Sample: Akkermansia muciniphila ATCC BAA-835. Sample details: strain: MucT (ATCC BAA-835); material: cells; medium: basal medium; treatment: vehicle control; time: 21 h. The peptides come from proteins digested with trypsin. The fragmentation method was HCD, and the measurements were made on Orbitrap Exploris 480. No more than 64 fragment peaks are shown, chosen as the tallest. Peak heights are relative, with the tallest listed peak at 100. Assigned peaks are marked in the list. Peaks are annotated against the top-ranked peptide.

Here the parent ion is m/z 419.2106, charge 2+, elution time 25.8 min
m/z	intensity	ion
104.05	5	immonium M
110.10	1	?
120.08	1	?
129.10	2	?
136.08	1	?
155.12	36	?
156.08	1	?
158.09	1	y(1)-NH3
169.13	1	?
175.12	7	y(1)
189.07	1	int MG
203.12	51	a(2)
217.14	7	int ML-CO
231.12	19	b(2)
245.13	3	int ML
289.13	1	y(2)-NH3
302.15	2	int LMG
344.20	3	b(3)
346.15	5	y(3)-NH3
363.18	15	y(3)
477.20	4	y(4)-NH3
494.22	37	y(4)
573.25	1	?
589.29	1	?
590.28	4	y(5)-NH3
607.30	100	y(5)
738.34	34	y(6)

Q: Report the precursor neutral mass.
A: 836.407 Da, found by subtracting 1.00728 from the m/z and multiplying the difference by 2.

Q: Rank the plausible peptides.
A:
#1 VMLMGMR [0.99]